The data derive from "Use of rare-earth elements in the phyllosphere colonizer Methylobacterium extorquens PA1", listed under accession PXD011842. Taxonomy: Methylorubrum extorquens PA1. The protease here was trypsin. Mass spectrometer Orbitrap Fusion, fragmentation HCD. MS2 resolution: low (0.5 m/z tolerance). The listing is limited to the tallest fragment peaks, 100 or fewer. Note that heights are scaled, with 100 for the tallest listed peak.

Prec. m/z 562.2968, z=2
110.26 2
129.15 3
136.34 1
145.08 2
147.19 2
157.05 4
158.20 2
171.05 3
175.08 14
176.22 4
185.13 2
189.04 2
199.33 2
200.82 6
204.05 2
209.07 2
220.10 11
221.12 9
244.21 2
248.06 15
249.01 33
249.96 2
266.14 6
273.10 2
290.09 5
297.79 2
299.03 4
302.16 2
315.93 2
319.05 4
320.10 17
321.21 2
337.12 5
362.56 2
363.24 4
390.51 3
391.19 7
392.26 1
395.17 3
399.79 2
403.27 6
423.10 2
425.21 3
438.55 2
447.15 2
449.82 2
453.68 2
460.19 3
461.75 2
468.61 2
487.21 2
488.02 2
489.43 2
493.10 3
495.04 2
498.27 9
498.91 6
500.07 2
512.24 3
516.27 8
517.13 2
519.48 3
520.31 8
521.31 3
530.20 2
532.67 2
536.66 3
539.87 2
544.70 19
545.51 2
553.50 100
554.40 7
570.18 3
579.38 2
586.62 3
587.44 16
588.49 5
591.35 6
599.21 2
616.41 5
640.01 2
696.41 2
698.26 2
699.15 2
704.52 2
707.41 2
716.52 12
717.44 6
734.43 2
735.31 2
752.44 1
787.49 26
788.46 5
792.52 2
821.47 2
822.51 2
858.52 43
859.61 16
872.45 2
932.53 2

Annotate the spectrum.
175.08: y1 +R | 290.09: y2 +D | 403.27: y3 +L | 516.27: y4 +L | 587.44: y5 +A | 716.52: y6 +E | 787.49: y7 +A | 858.52: y8 +A | 266.14: b2 +QH | 337.12: b3 +A | 248.06: b2-H2O | 249.01: b2-NH3 | 320.10: b3-NH3 | 391.19: b4-NH3 | 520.31: b5-NH3 | 591.35: b6-NH3 | 932.53: b9-NH3 | 498.27: y9++ or y4-H2O | 553.50: prec-H2O++ | 392.26: b4-NH3 isotope | 517.13: y4 isotope | 521.31: b5-NH3 isotope | 588.49: y5 isotope | 717.44: y6 isotope | 788.46: y7 isotope | 859.61: y8 isotope

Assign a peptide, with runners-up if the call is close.
QHAAEALLDR 99%

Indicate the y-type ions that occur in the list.
y1, y2, y3, y4, y5, y6, y7 and y8.

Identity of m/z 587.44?
m/z 587.44 is identified as y5, representing the last 5 residues (ALLDR), charge 1+.

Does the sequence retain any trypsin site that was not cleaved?
Missed sites: 0.

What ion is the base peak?
That's prec-H2O++ at m/z 553.50, in other words the whole peptide after loss of water.